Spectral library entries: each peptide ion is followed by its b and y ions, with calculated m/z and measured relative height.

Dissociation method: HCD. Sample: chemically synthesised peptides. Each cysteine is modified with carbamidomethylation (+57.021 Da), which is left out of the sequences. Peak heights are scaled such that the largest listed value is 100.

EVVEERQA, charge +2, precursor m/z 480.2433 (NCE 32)
229.118/28 (b2)
366.188/3 (y6 2+)
374.215/16 (y3)
503.257/50 (y4)
632.300/100 (y5)
731.368/94 (y6)
830.437/3 (y7)

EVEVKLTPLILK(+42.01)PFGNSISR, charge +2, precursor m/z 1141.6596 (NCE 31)
175.119/3 (y1)
229.118/12 (b2)
358.161/39 (b3)
457.229/16 (b4)
585.324/3 (b5)
698.408/24 (b6)
799.456/15 (b7)
877.453/36 (y8)
913.549/8 (y16 2+)
1027.604/3 (y18 2+)
1047.558/18 (y9)
1160.642/20 (y10)
1273.726/10 (y11)
1386.810/3 (y12)
1483.863/100 (y13)
1584.911/33 (y14)
1697.995/21 (y15)
1826.090/3 (y16)

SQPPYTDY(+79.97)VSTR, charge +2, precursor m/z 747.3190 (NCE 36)
175.119/9 (y1)
216.098/22 (b2)
276.167/2 (y2)
313.151/1 (b3)
363.199/5 (y3)
461.189/1 (y7 2+)
462.267/5 (y4)
542.721/2 (y8 2+)
591.247/35 (y9 2+)
639.774/100 (y10 2+)
705.297/19 (y5)
820.324/13 (y6)
921.371/36 (y7)
1084.435/27 (y8)
1181.487/41 (y9)
1278.540/19 (y10)

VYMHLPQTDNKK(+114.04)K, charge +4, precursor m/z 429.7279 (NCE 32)
147.113/25 (y1)
263.139/5 (b2)
316.198/16 (y4 2+)
358.196/5 (y8 3+)
373.711/4 (y5 2+)
424.235/8 (y6 2+)
441.577/35 (y10 3+)
485.258/12 (y11 3+)
488.265/10 (y7 2+)
517.346/12 (y3)
531.238/7 (b4)
536.791/100 (y8 2+)
539.612/8 (y12 3+)
593.333/30 (y9 2+)
631.389/24 (y4)
661.862/18 (y10 2+)
746.416/16 (y5)
847.463/42 (y6)
975.522/10 (y7)
1072.575/43 (y8)

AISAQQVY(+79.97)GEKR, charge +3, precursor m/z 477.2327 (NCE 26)
175.119/4 (y1)
185.128/14 (b2)
272.160/1 (b3)
303.214/4 (y2)
416.192/4 (y6 2+)
480.221/1 (y7 2+)
489.278/4 (y4)
544.250/7 (y8 2+)
579.769/9 (y9 2+)
623.285/100 (y10 2+)
732.308/12 (y5)
831.376/8 (y6)
959.435/4 (y7)

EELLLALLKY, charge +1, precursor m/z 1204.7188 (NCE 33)
259.092/29 (b2)
310.176/26 (y2)
372.177/77 (b3)
423.260/9 (y3)
485.261/53 (b4)
536.344/11 (y4)
598.345/36 (b5)
607.381/14 (y5)
669.382/100 (b6)
720.465/5 (y6)
782.466/27 (b7)
833.549/2 (y7)
895.550/4 (b8)
946.634/2 (y8)

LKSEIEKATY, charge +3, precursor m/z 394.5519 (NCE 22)
182.081/100 (y1)
229.634/4 (b4 2+)
242.186/15 (b2)
283.129/9 (y2)
286.176/5 (b5 2+)
362.697/8 (y6 2+)
450.263/8 (b8 2+)
458.261/42 (b4)
482.261/38 (y4)
500.787/58 (b9 2+)
534.782/81 (y9 2+)
571.345/11 (b5)
611.304/85 (y5)
724.388/10 (y6)

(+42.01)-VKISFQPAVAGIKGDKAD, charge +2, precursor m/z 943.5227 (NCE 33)
270.181/34 (b2)
333.177/25 (y3)
383.265/67 (b3)
448.204/5 (y4)
470.297/21 (b4)
487.269/3 (y10 2+)
505.225/23 (y5)
571.314/5 (y12 2+)
617.366/6 (b5)
633.320/63 (y6)
745.424/11 (b6)
746.404/13 (y7)
803.426/29 (y8)
808.936/1 (y16 2+)
841.485/3 (b16 2+)
842.477/4 (b7)
872.983/8 (y17 2+)
874.463/35 (y9)
973.531/11 (y10)
1012.583/3 (b9)
1044.568/8 (y11)
1141.621/100 (y12)
1269.680/5 (y13)
1381.820/2 (b13)
1416.748/11 (y14)
1503.780/25 (y15)
1553.869/2 (b15)
1616.864/5 (y16)

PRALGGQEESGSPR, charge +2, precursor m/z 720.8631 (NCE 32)
175.119/12 (y1)
254.161/50 (b2)
272.172/25 (y2)
503.257/50 (y5)
632.300/25 (y6)
809.426/25 (b8)
938.469/50 (b9)
946.422/12 (y9)
1003.444/50 (y10)
1082.522/12 (b11)
1116.528/25 (y11)
1169.555/50 (b12)
1187.565/100 (y12)

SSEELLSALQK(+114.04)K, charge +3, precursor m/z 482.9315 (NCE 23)
147.113/6 (y1)
175.071/41 (b2)
259.158/5 (y3 2+)
304.114/6 (b3)
315.700/22 (y4 2+)
351.219/14 (y5 2+)
389.251/21 (y2)
394.735/40 (y6 2+)
433.157/14 (b4)
451.277/23 (y7 2+)
507.819/19 (y8 2+)
517.309/62 (y3)
546.241/30 (b5)
572.340/25 (y9 2+)
630.393/49 (y4)
636.862/100 (y10 2+)
650.841/1 (b11 2+)
659.325/16 (b6)
680.378/31 (y11 2+)
701.430/27 (y5)
746.357/7 (b7)
788.462/52 (y6)
817.394/11 (b8)
901.547/10 (y7)
930.478/2 (b9)
1014.631/2 (y8)

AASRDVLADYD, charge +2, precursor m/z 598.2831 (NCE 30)
134.045/4 (y1)
143.081/4 (b2)
297.108/30 (y2)
357.201/3 (b7 2+)
386.215/1 (b4)
392.719/3 (b8 2+)
412.135/2 (y3)
450.233/7 (b9 2+)
483.172/1 (y4)
501.242/3 (b5)
600.310/12 (b6)
713.394/27 (b7)
784.431/25 (b8)
899.458/100 (b9)
1053.485/2 (y9)
1062.521/2 (b10)

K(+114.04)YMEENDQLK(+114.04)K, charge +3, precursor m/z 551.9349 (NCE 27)
136.074/19 (imm(Y))
147.113/54 (y1)
373.214/24 (y5 2+)
389.251/64 (y2)
398.171/13 (b5 2+)
406.208/55 (b2)
494.757/27 (y7 2+)
502.335/100 (y3)
512.706/50 (b7 2+)
537.249/54 (b3)
624.798/19 (y9 2+)
630.393/46 (y4)
666.292/63 (b4)
745.420/63 (y5)
754.346/14 (b10 2+)
795.334/74 (b5)
859.463/29 (y6)
909.377/25 (b6)
988.506/11 (y7)
1024.404/30 (b7)
1152.463/12 (b8)

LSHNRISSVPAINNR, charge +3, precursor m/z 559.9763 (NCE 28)
175.119/3 (y1)
201.123/2 (b2)
304.667/4 (b5 2+)
338.182/2 (b3)
342.693/87 (y6 2+)
361.209/3 (b6 2+)
392.227/1 (y7 2+)
403.205/5 (y3)
404.725/8 (b7 2+)
448.241/33 (b8 2+)
497.775/22 (b9 2+)
516.289/14 (y4)
546.301/3 (b10 2+)
581.820/3 (b11 2+)
587.326/16 (y5)
608.326/1 (b5)
670.873/10 (y12 2+)
684.379/100 (y6)
739.403/13 (y13 2+)
782.919/8 (y14 2+)
870.479/3 (y8)
895.474/8 (b8)
957.511/2 (y9)
994.543/25 (b9)